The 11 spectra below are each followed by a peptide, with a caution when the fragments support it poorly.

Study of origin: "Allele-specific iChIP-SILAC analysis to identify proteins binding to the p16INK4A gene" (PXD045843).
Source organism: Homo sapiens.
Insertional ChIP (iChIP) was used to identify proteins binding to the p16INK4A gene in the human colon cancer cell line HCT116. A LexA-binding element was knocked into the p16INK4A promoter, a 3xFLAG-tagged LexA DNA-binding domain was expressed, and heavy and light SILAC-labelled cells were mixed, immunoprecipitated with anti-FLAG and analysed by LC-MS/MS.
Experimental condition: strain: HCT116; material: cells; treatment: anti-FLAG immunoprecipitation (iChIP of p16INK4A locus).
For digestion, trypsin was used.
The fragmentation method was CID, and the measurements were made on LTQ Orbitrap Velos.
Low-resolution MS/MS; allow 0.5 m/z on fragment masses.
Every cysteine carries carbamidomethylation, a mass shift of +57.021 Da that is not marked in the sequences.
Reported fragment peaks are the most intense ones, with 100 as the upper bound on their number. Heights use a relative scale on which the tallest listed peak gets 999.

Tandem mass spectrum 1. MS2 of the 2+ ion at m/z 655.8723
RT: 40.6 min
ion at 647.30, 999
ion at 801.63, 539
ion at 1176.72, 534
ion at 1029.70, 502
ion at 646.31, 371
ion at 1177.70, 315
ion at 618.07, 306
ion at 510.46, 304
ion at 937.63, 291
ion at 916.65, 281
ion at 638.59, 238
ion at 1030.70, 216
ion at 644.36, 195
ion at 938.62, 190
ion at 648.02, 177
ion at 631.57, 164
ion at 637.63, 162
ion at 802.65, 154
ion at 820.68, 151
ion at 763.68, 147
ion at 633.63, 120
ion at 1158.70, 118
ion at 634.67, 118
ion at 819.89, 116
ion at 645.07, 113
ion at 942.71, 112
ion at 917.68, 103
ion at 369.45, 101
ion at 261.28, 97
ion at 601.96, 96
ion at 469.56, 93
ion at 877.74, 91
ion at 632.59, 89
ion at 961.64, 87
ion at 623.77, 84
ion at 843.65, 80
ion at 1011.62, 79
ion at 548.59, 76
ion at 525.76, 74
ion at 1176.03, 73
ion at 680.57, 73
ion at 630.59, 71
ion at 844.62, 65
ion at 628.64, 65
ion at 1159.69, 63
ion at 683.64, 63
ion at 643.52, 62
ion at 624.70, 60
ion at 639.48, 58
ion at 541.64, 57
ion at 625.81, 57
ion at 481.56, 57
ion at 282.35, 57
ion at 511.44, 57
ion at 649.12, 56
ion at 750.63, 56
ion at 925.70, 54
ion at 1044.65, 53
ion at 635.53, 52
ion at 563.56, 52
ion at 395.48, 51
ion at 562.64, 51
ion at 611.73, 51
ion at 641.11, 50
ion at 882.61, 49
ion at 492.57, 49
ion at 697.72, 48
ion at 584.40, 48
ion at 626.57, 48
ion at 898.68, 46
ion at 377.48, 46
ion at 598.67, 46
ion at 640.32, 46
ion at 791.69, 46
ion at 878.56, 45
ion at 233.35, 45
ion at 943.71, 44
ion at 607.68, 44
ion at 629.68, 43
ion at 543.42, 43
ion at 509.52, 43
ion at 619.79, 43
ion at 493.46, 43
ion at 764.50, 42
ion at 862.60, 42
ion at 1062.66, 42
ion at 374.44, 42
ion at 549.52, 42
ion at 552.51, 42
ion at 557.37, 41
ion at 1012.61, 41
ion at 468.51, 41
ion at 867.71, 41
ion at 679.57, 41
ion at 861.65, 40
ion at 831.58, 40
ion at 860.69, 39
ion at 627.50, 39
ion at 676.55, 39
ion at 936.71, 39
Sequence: K[Label:13C(6)]FLDGIYVSEK[Label:13C(6)], probability 0.99
Ion assignments: [(369.45, "y3"), (468.51, "y4"), (631.57, "y5"), (801.63, "y7"), (916.65, "y8"), (1029.70, "y9"), (1176.72, "y10"), (395.48, "b3"), (510.46, "b4"), (680.57, "b6"), (843.65, "b7"), (942.71, "b8"), (1158.70, "b10"), (898.68, "y8-H2O"), (377.48, "b3-H2O"), (925.70, "b8-NH3"), (647.30, "precursor-H2O 2+"), (511.44, "b4 M+1"), (632.59, "y5 M+1"), (802.65, "y7 M+1"), (917.68, "y8 M+1"), (943.71, "b8 M+1"), (1030.70, "y9 M+1"), (1177.70, "y10 M+1")]

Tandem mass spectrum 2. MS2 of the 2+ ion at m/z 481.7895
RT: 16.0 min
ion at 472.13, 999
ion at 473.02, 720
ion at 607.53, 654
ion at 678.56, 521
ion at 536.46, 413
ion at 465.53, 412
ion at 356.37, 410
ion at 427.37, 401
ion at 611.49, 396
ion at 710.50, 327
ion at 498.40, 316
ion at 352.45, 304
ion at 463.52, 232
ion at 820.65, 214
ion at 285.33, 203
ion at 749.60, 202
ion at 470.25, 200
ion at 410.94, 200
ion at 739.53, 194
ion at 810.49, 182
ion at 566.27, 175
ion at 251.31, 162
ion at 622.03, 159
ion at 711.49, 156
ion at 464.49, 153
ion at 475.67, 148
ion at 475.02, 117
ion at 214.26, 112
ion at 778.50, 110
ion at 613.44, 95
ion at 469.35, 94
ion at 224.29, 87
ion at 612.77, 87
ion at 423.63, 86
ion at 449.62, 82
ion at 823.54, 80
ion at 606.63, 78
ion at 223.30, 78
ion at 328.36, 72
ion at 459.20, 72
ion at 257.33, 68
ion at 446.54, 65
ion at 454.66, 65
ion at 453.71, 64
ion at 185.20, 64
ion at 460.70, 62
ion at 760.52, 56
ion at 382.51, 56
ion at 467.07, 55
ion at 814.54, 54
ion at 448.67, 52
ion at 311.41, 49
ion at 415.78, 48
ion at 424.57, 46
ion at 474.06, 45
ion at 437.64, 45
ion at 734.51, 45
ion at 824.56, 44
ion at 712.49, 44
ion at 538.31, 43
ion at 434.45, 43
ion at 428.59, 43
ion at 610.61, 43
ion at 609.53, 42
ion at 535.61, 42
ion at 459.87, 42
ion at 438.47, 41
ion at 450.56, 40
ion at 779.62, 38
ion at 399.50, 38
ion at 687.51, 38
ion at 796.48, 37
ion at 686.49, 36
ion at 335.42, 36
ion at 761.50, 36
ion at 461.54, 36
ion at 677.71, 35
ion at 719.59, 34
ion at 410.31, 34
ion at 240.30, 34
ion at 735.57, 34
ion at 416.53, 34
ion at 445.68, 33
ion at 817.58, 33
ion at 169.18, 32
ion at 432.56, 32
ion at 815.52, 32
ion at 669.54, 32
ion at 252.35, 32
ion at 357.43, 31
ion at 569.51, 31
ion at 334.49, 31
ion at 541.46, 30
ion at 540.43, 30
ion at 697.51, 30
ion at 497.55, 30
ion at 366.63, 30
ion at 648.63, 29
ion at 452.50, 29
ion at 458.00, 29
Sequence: AAAAAAALQAK[Label:13C(6)], probability 0.99
Ion assignments: [(224.29, "y2"), (352.45, "y3"), (465.53, "y4"), (536.46, "y5"), (607.53, "y6"), (678.56, "y7"), (749.60, "y8"), (820.65, "y9"), (410.94, "y9 2+"), (214.26, "b3"), (285.33, "b4"), (356.37, "b5"), (427.37, "b6"), (498.40, "b7"), (611.49, "b8"), (739.53, "b9"), (810.49, "b10"), (257.33, "a4"), (357.43, "b5 M+1")]

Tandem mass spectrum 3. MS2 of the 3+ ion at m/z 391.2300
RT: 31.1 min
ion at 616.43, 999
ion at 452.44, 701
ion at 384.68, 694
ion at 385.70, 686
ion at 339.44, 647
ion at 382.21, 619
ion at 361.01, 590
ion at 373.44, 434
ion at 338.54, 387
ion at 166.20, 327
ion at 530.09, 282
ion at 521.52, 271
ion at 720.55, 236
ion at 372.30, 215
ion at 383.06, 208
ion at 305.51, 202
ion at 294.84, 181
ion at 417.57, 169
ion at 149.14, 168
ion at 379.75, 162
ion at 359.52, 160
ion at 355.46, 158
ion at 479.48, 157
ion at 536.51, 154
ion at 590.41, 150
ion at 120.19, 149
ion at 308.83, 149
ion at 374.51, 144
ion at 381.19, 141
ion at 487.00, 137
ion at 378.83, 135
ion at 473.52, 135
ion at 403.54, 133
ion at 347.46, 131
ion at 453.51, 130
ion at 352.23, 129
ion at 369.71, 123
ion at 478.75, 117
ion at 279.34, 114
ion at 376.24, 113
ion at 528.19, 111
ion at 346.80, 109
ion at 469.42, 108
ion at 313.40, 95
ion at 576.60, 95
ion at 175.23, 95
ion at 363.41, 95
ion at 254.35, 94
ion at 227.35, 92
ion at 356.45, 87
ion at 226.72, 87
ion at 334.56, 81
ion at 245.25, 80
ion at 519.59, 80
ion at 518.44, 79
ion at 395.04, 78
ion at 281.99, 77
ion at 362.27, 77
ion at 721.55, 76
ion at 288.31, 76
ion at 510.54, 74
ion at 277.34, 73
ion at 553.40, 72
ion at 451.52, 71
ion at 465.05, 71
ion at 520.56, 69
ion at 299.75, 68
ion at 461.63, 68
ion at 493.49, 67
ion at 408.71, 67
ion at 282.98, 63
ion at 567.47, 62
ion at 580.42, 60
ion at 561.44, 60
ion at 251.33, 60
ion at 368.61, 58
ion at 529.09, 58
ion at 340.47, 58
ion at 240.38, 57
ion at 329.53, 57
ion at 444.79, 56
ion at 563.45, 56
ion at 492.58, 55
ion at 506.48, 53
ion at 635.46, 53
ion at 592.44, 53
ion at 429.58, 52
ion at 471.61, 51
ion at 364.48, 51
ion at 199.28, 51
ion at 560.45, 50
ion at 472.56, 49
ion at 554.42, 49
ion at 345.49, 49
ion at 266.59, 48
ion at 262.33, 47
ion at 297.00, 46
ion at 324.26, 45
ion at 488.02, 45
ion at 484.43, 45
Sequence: LLHDLQIGEK[Label:13C(6)], probability 0.99
Ion assignments: [(339.44, "y3"), (452.44, "y4"), (580.42, "y5"), (347.46, "y6 2+"), (473.52, "y8 2+"), (530.09, "y9 2+"), (227.35, "b2"), (479.48, "b4"), (592.44, "b5"), (720.55, "b6"), (361.01, "b6 2+"), (417.57, "b7 2+"), (453.51, "y4 M+1"), (721.55, "b6 M+1")]

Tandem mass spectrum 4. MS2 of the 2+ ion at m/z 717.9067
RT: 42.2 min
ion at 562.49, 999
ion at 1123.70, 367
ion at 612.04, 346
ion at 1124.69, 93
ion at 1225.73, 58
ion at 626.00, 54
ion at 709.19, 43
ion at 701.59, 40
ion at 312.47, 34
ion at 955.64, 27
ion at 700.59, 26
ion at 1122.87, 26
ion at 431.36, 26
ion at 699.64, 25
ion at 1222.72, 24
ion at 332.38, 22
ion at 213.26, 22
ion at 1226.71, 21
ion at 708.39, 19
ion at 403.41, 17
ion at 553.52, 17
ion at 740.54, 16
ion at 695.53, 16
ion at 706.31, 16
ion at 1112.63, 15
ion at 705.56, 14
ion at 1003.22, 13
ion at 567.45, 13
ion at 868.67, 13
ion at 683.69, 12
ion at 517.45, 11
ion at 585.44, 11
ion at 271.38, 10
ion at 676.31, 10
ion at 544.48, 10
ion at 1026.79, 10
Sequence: LVVPASQCGSLIGK[Label:13C(6)], probability 0.99
Ion assignments: [(955.64, "y9"), (1123.70, "y11"), (1222.72, "y12"), (612.04, "y12 2+"), (213.26, "b2"), (312.47, "b3"), (567.45, "b6"), (695.53, "b7"), (1112.63, "b11"), (1225.73, "b12"), (562.49, "y11 2+ or y6-H2O"), (709.19, "precursor-H2O 2+"), (1124.69, "y11 M+1"), (1226.71, "b12 M+1")]

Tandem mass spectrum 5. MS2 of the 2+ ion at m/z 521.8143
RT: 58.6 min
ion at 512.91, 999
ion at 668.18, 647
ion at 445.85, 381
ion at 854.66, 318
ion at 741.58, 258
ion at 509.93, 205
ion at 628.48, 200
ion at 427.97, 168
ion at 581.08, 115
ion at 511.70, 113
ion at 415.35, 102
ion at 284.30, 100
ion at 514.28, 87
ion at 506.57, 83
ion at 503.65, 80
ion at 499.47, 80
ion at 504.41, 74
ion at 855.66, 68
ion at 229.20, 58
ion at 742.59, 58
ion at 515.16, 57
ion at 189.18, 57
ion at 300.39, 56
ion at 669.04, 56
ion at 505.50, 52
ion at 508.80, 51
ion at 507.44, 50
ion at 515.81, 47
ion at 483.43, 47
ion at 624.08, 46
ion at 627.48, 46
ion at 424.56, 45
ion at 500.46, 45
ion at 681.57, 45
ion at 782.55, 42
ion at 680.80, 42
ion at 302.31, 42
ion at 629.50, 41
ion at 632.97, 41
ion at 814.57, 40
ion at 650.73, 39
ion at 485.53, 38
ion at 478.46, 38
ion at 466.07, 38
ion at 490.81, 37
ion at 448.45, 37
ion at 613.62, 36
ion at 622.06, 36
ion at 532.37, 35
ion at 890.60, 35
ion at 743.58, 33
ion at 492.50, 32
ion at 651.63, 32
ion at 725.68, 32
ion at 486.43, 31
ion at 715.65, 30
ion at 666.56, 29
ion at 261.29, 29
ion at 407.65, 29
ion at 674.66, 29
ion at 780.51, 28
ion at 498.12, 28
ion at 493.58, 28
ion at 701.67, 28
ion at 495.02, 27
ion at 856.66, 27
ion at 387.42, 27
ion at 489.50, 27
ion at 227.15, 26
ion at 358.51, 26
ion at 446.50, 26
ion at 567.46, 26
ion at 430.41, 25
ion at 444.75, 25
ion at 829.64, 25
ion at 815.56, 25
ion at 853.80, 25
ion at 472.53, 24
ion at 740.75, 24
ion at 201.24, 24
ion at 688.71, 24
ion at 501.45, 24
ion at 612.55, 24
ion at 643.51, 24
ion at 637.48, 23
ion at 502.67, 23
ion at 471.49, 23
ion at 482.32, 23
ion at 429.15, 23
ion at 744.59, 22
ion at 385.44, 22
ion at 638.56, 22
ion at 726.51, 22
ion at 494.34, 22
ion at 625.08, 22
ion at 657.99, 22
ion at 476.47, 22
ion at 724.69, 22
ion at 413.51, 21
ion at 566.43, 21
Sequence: STLINTLFK[Label:13C(6)], probability 0.99
Ion assignments: [(300.39, "y2"), (514.28, "y4"), (628.48, "y5"), (741.58, "y6"), (854.66, "y7"), (427.97, "y7 2+"), (189.18, "b2"), (302.31, "b3"), (415.35, "b4"), (890.60, "b8"), (284.30, "b3-H2O"), (512.91, "precursor-H2O 2+"), (629.50, "y5 M+1"), (742.59, "y6 M+1"), (855.66, "y7 M+1")]

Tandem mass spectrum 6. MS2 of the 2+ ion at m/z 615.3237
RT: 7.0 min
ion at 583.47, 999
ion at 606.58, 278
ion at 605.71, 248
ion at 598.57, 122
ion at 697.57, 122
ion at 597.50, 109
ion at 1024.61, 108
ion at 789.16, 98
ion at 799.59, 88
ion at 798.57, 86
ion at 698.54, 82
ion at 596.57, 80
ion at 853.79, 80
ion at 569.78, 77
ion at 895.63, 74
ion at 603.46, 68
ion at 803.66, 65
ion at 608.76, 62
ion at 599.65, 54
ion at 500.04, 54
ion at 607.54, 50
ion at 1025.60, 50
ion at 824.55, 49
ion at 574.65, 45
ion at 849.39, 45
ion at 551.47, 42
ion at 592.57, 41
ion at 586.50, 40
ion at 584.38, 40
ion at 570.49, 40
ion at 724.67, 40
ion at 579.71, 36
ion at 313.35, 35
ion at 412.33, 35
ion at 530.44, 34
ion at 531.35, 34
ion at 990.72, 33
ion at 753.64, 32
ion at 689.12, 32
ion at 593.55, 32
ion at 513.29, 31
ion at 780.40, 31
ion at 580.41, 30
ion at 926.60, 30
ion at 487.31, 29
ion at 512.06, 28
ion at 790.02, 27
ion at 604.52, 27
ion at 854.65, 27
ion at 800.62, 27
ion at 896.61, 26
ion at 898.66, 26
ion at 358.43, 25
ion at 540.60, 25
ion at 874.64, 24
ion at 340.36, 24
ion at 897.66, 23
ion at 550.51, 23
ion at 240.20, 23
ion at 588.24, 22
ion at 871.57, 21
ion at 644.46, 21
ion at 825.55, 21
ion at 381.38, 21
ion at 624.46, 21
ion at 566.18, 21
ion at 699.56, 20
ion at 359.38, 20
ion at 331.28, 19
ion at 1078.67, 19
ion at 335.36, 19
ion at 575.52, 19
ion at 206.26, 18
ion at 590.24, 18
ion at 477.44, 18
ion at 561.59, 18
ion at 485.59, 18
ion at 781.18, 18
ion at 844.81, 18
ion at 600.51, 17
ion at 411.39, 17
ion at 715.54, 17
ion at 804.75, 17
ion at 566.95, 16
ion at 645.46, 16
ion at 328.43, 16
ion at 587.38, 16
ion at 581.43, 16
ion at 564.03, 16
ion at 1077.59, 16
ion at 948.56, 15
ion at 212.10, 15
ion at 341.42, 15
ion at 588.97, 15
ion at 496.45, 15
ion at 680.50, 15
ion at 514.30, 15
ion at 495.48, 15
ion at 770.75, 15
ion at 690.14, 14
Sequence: AK[Label:13C(6)]EAAEQDVEK[Label:13C(6)], probability 0.99
Ion assignments: [(381.38, "y3"), (624.46, "y5"), (824.55, "y7"), (895.63, "y8"), (1024.61, "y9"), (849.39, "b8"), (825.55, "y7 M+1"), (896.61, "y8 M+1"), (1025.60, "y9 M+1")]

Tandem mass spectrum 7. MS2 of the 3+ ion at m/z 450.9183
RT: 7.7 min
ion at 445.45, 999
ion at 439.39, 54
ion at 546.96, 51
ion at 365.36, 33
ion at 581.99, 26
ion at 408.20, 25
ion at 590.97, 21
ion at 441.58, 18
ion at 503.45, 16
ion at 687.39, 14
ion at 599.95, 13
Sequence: EESGK[Label:13C(6)]PGAHVTVK[Label:13C(6)], probability 0.60
Ion assignments: [(546.96, "y11 2+"), (590.97, "b12-H2O 2+")]

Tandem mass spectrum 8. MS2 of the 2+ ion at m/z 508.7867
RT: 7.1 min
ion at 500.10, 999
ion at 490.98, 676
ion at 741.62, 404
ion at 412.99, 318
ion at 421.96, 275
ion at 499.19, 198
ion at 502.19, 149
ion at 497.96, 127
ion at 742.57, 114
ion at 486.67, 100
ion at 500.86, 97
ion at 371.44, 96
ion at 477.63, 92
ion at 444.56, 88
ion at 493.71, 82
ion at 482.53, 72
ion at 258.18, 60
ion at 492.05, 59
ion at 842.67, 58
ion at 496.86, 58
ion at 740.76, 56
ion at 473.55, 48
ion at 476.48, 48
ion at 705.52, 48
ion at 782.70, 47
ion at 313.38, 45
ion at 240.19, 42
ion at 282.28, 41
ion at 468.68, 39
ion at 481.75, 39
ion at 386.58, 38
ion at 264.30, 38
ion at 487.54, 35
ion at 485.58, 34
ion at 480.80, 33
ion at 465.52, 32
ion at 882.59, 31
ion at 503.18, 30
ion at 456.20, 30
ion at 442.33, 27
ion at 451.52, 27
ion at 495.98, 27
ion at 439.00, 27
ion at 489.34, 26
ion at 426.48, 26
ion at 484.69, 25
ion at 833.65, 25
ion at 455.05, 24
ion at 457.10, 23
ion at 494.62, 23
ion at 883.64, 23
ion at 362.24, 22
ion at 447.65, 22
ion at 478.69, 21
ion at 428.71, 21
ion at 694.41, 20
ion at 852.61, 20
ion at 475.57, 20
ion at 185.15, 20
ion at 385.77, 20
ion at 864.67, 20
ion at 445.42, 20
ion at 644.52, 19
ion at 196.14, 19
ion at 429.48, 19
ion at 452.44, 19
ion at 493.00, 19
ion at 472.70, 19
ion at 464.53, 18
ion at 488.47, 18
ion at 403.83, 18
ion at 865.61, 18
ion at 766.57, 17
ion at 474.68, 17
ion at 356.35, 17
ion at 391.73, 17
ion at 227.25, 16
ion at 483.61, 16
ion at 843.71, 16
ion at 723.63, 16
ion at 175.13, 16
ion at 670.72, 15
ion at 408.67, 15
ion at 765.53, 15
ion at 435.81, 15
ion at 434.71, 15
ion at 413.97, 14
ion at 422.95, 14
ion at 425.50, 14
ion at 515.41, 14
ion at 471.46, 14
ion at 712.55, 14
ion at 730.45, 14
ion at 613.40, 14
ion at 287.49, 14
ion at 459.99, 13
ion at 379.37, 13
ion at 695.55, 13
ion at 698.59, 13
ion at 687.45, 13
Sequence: SSTPEEVK[Label:13C(6)]K[Label:13C(6)], probability 0.99
Ion assignments: [(386.58, "y3"), (741.62, "y6"), (371.44, "y6 2+"), (842.67, "y7"), (421.96, "y7 2+"), (502.19, "b5"), (412.99, "y7-H2O 2+"), (258.18, "b3-H2O"), (500.10, "precursor-H2O 2+"), (503.18, "b5 M+1"), (742.57, "y6 M+1"), (843.71, "y7 M+1")]

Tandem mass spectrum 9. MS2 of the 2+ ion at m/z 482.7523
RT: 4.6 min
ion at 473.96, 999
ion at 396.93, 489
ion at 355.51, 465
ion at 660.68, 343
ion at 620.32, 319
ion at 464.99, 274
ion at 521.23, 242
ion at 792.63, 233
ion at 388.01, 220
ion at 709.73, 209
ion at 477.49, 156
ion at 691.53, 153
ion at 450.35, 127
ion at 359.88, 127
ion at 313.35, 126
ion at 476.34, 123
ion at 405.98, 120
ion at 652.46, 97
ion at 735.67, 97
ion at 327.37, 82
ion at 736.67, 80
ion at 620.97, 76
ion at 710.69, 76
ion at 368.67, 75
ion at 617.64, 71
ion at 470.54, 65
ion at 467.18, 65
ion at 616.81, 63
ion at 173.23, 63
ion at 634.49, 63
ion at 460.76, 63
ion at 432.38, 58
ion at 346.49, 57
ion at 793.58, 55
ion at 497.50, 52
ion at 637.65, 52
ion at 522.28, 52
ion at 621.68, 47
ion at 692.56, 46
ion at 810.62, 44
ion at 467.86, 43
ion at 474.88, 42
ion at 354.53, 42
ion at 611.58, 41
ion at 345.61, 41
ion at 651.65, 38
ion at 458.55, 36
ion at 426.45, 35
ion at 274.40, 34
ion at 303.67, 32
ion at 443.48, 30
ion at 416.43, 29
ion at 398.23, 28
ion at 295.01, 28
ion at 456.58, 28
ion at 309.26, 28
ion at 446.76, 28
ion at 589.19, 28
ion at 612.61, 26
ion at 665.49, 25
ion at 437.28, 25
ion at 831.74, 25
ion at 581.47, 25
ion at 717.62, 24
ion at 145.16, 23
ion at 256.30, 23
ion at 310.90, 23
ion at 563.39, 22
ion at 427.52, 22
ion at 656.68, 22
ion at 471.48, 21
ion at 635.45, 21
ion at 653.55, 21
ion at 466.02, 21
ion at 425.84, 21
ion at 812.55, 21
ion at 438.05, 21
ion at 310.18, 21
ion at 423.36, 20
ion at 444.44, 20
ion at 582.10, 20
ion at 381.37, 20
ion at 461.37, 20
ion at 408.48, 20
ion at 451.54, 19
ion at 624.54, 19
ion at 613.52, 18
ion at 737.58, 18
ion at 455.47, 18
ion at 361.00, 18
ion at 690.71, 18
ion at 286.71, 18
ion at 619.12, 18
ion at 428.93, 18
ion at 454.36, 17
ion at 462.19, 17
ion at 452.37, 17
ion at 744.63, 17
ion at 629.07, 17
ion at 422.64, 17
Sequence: TATAVAHCK[Label:13C(6)], probability 0.99
Ion assignments: [(313.35, "y2"), (450.35, "y3"), (521.23, "y4"), (620.32, "y5"), (691.53, "y6"), (792.63, "y7"), (396.93, "y7 2+"), (173.23, "b2"), (274.40, "b3"), (652.46, "b7"), (812.55, "b8"), (388.01, "y7-H2O 2+"), (256.30, "b3-H2O"), (327.37, "b4-H2O"), (634.49, "b7-H2O"), (145.16, "a2"), (473.96, "precursor-H2O 2+"), (451.54, "y3 M+1"), (522.28, "y4 M+1"), (635.45, "b7-H2O M+1"), (653.55, "b7 M+1"), (692.56, "y6 M+1"), (793.58, "y7 M+1")]

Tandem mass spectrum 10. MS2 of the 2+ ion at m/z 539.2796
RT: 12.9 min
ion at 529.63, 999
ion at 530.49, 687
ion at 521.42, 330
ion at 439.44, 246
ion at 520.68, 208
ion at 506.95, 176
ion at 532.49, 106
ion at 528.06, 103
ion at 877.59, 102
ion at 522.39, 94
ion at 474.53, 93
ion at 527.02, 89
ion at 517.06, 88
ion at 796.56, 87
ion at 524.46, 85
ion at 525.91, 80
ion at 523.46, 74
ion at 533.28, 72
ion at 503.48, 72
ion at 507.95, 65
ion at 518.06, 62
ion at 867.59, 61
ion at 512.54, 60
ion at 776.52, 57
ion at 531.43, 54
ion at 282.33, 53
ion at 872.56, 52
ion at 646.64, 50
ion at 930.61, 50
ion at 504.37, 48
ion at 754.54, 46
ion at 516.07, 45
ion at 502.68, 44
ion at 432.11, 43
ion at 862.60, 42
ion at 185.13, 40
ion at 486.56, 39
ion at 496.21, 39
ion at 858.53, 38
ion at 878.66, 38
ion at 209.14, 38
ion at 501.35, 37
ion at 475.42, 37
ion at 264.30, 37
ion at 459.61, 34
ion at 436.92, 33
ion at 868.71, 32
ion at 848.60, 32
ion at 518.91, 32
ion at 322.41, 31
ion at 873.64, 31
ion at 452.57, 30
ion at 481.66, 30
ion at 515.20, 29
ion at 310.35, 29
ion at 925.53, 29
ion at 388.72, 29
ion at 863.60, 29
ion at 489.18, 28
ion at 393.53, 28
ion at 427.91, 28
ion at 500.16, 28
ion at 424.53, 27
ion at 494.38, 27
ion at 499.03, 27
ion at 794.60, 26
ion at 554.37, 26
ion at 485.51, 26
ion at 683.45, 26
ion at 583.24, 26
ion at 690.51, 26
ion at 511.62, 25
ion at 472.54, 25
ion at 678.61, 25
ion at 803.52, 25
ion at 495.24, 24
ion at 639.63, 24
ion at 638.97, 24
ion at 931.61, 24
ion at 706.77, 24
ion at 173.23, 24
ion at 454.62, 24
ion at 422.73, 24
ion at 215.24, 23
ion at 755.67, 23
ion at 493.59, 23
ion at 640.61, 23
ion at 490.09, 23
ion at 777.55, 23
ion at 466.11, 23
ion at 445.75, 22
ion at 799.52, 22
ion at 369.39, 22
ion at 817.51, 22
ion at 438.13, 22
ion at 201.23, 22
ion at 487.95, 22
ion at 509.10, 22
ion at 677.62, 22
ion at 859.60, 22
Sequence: SITHDIEEK[Label:13C(6)], probability 0.98
Ion assignments: [(282.33, "y2"), (524.46, "y4"), (776.52, "y6"), (877.59, "y7"), (201.23, "b2"), (554.37, "b5"), (796.56, "b7"), (925.53, "b8"), (264.30, "y2-H2O"), (173.23, "a2"), (439.44, "b4 or y7 2+"), (777.55, "y6 M+1"), (878.66, "y7 M+1")]

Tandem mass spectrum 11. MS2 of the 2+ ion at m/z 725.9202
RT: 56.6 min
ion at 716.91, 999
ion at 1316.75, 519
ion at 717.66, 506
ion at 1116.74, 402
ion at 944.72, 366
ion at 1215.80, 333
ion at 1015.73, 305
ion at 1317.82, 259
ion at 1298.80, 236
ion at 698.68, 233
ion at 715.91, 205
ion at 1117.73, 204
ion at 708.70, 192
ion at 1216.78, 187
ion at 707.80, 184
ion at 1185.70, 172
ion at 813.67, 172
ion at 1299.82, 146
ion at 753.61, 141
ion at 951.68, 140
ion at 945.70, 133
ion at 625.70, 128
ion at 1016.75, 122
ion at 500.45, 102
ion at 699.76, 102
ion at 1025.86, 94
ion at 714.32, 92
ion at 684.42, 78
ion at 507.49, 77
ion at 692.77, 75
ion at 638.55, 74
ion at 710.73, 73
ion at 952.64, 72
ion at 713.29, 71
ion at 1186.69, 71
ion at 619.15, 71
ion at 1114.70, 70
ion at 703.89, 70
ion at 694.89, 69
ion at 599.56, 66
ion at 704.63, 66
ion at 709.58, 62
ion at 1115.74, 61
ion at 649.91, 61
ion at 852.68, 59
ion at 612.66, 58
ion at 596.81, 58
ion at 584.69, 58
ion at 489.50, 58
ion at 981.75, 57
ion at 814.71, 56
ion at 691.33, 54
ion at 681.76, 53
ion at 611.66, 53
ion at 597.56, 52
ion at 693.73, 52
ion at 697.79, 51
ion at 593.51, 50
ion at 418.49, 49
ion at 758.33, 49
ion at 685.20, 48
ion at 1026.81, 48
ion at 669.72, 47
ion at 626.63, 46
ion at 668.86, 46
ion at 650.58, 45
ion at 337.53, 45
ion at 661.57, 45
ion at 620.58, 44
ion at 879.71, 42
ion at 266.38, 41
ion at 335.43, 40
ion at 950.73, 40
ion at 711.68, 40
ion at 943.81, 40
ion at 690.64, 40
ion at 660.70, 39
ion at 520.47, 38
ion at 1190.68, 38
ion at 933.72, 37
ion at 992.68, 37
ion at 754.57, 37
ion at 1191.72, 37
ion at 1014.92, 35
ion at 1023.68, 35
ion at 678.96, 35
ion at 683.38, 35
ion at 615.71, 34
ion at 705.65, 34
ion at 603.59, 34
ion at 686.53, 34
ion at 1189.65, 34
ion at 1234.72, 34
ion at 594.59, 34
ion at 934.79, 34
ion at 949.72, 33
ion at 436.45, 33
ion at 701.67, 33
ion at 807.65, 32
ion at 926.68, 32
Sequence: K[Label:13C(6)]TVTAMDVVYALK[Label:13C(6)], probability 0.99
Ion assignments: [(266.38, "y2"), (337.53, "y3"), (500.45, "y4"), (599.56, "y5"), (698.68, "y6"), (813.67, "y7"), (944.72, "y8"), (1015.73, "y9"), (1116.74, "y10"), (1215.80, "y11"), (1316.75, "y12"), (335.43, "b3"), (436.45, "b4"), (507.49, "b5"), (638.55, "b6"), (753.61, "b7"), (852.68, "b8"), (951.68, "b9"), (1114.70, "b10"), (1185.70, "b11"), (1298.80, "b12"), (926.68, "y8-H2O"), (418.49, "b4-H2O"), (489.50, "b5-H2O"), (620.58, "b6-H2O"), (933.72, "b9-H2O"), (716.91, "precursor-H2O 2+"), (699.76, "y6 M+1"), (754.57, "b7 M+1"), (814.71, "y7 M+1"), (945.70, "y8 M+1"), (952.64, "b9 M+1"), (1016.75, "y9 M+1"), (1115.74, "b10 M+1"), (1117.73, "y10 M+1"), (1186.69, "b11 M+1"), (1216.78, "y11 M+1"), (1299.82, "b12 M+1"), (1317.82, "y12 M+1")]